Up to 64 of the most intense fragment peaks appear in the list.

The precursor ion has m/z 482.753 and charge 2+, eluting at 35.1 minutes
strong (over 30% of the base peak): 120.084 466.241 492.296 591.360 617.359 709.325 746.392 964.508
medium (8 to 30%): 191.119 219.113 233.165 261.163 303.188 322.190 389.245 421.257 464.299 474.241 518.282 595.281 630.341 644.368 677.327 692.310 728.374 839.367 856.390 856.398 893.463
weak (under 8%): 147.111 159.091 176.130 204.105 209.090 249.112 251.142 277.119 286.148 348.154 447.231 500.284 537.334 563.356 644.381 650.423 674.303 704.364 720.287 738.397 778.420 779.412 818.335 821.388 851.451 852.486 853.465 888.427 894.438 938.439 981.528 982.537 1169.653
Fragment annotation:
- y1, 147.11
- y3, 389.25
- y4, 518.28
- y5, 617.36
- y6, 746.39
- y7, 893.46
- b2, 219.11
- b3, 348.15
- b4, 447.23
- y6-H2O, 728.37
- a2, 191.12
- precursor-NH3++, 474.24
- F immonium, 120.08
Proposed peptides:
  AFEVELEK (99%)
PTMs: none
Calculated mass: 963.4913 Da
Explained intensity: 35%
Bonds covered: 6 of 7
Precursor neutral mass: 963.491 Da
Residues whose order the peaks leave open: L6-E7

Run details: Protease for the digest: trypsin.